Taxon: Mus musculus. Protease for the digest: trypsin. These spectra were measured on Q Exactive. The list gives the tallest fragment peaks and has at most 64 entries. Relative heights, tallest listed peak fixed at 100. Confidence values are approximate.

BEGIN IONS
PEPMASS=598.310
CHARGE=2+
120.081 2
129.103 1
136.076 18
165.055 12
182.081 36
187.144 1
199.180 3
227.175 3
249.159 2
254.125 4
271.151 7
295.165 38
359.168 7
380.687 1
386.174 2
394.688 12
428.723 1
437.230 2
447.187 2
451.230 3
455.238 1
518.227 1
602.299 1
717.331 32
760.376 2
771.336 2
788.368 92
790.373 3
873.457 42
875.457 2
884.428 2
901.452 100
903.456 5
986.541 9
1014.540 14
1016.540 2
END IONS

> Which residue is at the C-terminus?
Y, tyrosine.

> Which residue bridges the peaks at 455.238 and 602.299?
The separation is 147.061, consistent with phenylalanine (F) at residue mass 147.068.

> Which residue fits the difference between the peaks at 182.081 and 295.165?
The match is leucine or isoleucine (L/I): gap 113.084, residue mass 113.084.

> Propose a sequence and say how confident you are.
* NRPSFDAILY: 99%

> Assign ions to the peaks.
182.081 [y(1)], 295.165 [y(2)], 271.151 [b(2)], 455.238 [b(4)], 602.299 [b(5)], 717.331 [b(6)], 359.168 [b(6)++], 788.368 [b(7)], 394.688 [b(7)++], 901.452 [b(8)], 451.230 [b(8)++], 1014.540 [b(9)], 254.125 [b(2)-NH3], 437.230 [b(4)-H2O], 771.336 [b(7)-NH3], 386.174 [b(7)-NH3++], 884.428 [b(8)-NH3], 760.376 [a(7)], 873.457 [a(8)], 986.541 [a(9)], 199.180 [int IL-CO], 227.175 [int IL], 447.187 [int PSFD], 518.227 [int PSFDA], 120.081 [immonium F], 136.076 [immonium Y]